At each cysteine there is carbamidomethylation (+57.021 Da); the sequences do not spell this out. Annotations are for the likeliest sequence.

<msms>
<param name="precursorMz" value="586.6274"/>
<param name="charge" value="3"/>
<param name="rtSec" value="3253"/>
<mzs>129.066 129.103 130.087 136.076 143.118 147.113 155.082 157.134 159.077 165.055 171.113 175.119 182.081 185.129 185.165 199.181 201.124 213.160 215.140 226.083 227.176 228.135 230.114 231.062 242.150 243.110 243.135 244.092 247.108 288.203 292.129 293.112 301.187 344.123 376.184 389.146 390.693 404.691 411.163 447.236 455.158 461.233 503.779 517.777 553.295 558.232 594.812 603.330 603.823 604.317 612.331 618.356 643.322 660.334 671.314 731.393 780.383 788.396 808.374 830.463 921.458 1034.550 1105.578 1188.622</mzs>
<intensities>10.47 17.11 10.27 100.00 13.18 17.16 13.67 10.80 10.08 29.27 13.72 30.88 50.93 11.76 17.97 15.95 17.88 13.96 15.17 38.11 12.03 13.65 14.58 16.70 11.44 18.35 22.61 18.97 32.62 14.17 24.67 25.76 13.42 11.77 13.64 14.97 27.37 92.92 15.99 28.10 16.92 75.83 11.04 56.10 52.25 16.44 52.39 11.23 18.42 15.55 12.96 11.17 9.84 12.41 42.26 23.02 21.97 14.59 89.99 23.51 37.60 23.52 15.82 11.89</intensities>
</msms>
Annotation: 136.076 imm(Y), 157.134 int. LA-CO, 159.077 int. GT, 182.081 y1, 185.129 int. LA, 199.181 int. IL-CO, 227.176 int. IL, 230.114 int. TQ, 243.110 int. QN, 292.129 y2-H2O, 293.112 y2-NH3, 404.691 b7^2, 411.163 b4, 461.233 b8^2, 517.777 b9^2, 553.295 b10^2, 558.232 b5, 594.812 b11-H2O^2, 603.823 b11^2, 643.322 a6, 671.314 b6, 780.383 b14-NH3^2, 808.374 b7, 921.458 b8, 1034.550 b9, 1105.578 b10, 1188.622 b11-H2O
Shortlist:
1) DGTHFLHILATQNQY - high, 99%
Modifications: none
Calculated mass: 1756.8533 Da
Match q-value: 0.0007
Neutral mass: 1756.860 Da
Cleavage: one end was not made by the enzyme
Order not fixed by the main ion series: D1-H4, Q12-Q14

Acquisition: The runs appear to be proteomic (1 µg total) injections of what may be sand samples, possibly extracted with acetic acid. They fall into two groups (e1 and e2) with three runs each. The digest was prepared with trypsin. Fragmentation type: HCD.